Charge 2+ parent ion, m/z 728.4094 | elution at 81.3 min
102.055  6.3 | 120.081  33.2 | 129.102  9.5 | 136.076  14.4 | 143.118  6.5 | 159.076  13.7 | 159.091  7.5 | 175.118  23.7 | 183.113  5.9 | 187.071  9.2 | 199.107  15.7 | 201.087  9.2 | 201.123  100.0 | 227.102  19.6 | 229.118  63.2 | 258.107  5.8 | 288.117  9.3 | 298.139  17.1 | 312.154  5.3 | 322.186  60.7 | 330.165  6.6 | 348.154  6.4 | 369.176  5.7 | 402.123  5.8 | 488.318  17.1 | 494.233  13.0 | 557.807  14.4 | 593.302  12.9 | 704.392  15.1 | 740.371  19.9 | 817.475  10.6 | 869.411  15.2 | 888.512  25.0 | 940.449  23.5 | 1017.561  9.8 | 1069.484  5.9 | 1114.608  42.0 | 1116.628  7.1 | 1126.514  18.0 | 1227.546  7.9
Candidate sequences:
1) DLLPEALTDSLLR 0.99
PTMs: none
Theoretical neutral mass: 1454.7981 Da
Precursor error: +4.2 ppm
Share of listed intensity explained: 56%
Measured neutral mass: 1454.804 Da
Order not fixed by the main ion series: D1-L2, T8-D9, S10-L12
Assigned peaks:
175.118  y1
488.318  y4
704.392  y6
817.475  y7
888.512  y8
1017.561  y9
1114.608  y10
557.807  y10++
229.118  b2
201.123  a2
199.107  int. PE-CO
201.087  int. EA
227.102  int. PE
298.139  int. PEA
312.154  int. LTD-H2O
330.165  int. LTD
102.055  imm. E

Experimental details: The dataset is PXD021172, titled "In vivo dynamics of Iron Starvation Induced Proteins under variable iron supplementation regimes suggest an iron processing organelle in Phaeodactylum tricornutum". Sample species: Phaeodactylum tricornutum. Experimental condition: material: cells. Protease for the digest: trypsin. What were the spectra measured on? Q Exactive Plus.